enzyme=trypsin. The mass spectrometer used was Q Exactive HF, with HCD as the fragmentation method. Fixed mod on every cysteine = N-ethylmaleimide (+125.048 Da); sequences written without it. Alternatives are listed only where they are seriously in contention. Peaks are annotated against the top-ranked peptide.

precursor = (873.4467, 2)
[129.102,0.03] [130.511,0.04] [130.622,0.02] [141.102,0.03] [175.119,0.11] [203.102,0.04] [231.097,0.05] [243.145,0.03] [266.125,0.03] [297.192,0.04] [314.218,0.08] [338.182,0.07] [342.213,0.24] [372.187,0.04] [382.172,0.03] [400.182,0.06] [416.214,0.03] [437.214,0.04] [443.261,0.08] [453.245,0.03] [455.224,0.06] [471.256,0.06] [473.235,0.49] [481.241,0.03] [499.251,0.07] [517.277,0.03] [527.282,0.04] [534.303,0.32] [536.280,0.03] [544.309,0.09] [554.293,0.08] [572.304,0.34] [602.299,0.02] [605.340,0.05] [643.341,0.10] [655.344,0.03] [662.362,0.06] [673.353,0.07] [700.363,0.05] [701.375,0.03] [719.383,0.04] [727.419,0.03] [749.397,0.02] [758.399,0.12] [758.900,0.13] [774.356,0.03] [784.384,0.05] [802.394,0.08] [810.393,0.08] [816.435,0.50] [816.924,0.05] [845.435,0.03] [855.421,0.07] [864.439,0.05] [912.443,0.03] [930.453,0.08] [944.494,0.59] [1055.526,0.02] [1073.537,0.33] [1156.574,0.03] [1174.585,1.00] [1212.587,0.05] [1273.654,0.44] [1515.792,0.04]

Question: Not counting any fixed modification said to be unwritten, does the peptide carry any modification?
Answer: Yes. Modification list: a diglycine remnant of ubiquitin on K3.

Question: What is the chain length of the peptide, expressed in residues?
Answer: A total of 16 residues.

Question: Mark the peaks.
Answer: [(175.119, "y1 +R"), (338.182, "y2 +Y"), (534.303, "y4 +PV"), (605.340, "y5 +A"), (662.362, "y6 +G"), (719.383, "y7 +G"), (816.435, "y8 +P"), (944.494, "y10 +AG"), (1073.537, "y11 +E"), (1174.585, "y12 +T"), (1273.654, "y13 +V"), (1515.792, "y14 +K(+114.04)"), (758.399, "y14 2+"), (231.097, "b2 +TE"), (473.235, "b3 +K(+114.04)"), (572.304, "b4 +V"), (673.353, "b5 +T"), (802.394, "b6 +E"), (930.453, "b8 +AG"), (1212.587, "b12"), (517.277, "y4-NH3"), (1055.526, "y11-H2O"), (1156.574, "y12-H2O"), (749.397, "y14-H2O 2+"), (455.224, "b3-H2O"), (554.293, "b4-H2O"), (655.344, "b5-H2O"), (784.384, "b6-H2O"), (855.421, "b7-H2O"), (912.443, "b8-H2O"), (203.102, "a2"), (544.309, "a4"), (864.439, "precursor-H2O 2+"), (314.218, "K(+114.04)V-CO internal"), (342.213, "K(+114.04)V internal"), (372.187, "EK(+114.04) internal"), (443.261, "K(+114.04)VT internal"), (453.245, "EK(+114.04)V-H2O internal"), (471.256, "EK(+114.04)V internal"), (758.900, "y14 2+ 13C")]

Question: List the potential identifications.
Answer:
  TEK(+114.04)VTEAGPGGAPVYR (prob. 99%)

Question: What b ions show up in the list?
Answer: b2, b3, b4, b5, b6, b8 and b12.